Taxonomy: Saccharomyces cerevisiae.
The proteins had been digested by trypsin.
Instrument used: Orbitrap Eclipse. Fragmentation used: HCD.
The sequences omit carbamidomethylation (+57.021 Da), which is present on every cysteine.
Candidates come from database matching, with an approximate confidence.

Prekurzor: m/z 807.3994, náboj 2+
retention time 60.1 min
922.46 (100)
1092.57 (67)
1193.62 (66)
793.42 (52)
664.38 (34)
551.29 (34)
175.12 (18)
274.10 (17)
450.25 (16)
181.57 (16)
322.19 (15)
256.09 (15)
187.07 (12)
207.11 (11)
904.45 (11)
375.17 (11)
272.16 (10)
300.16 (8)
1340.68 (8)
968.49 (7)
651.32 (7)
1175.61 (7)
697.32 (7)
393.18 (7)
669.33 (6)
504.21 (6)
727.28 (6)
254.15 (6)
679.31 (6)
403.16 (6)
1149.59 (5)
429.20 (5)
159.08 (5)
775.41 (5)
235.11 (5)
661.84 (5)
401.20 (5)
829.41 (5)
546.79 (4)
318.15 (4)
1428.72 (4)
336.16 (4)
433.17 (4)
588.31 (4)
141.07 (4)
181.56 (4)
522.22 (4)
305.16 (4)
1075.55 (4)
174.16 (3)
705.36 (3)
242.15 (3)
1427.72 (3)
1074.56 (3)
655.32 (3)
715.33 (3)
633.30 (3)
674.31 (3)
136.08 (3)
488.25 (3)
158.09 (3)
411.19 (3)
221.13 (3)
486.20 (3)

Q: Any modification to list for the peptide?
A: Yes, it bears acetylation on K6.

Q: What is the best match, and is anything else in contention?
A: ADSFTK[Acetyl]EELTQFR
Chance of being right: 99%
Other possibilities: none in contention

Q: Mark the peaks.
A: y7 (922.46), y8 (1092.57), y9 (1193.62), y6 (793.42), y5 (664.38), y4 (551.29), y1 (175.12), b3 (274.10), y3 (450.25), y2 (322.19), b3-H2O (256.09), b2 (187.07), internal SF-CO (207.11), y7-H2O (904.45), internal TK[Acetyl] (272.16), internal K[Acetyl]E (300.16), y10 (1340.68), y9-H2O (1175.61), b5-H2O (504.21), internal TK[Acetyl]-H2O (254.15), b4-H2O (403.16), internal K[Acetyl]EE (429.20), a2 (159.08), y6-H2O (775.41), internal SF (235.11), y10-H2O(2+) (661.84), internal TK[Acetyl]E (401.20), y8(2+) (546.79), internal SFT-H2O (318.15), y11 M+1 (1428.72), internal SFT (336.16), y9-H2O(2+) (588.31), b5 (522.22), y2-NH3 (305.16), y8-NH3 (1075.55), y11-H2O(2+) (705.36), y11 (1427.72), y8-H2O (1074.56), b6-H2O (674.31), y1-NH3 (158.09), b7(2+) (411.19)

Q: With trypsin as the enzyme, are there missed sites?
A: None.